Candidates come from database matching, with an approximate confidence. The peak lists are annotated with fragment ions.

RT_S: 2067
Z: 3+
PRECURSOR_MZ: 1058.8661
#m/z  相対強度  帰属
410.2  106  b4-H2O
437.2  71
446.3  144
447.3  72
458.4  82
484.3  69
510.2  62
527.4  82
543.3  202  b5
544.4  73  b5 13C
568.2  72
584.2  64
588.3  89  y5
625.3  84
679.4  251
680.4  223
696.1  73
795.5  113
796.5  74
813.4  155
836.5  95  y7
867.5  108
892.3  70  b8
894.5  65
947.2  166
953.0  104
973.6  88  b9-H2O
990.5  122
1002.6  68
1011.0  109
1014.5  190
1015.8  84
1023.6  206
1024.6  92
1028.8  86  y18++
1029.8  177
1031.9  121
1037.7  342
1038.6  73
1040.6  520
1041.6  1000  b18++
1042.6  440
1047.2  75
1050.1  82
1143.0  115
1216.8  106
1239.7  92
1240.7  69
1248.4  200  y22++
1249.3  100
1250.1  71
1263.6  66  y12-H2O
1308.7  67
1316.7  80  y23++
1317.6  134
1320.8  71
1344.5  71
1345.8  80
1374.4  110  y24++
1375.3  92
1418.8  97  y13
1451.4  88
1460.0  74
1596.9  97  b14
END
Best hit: GIKEN(deam)HPDVQINLHC(cam)HSTTGVTM(ox)VTLQK
Match confidence: 40%
Alternatives: GIKENHPDVQINLHC(cam)HSTTGVTM(ox)VTLQK as its M+1 isotope 25%; GIKENHPDVQIN(deam)LHC(cam)HSTTGVTM(ox)VTLQK 10%; GIKENHPDVQ(deam)INLHC(cam)HSTTGVTM(ox)VTLQK 5%
From protein: Oxaloacetate decarboxylase (H641_04583, U1FCV3); Position in protein: 193-220

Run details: The biological material was derived from Cutibacterium granulosum DSM 20700. The digest was prepared with trypsin. Instrument used: Orbitrap Fusion Lumos. Fragmentation used: CID. Fragment masses are of low resolution, good to about 0.5 m/z.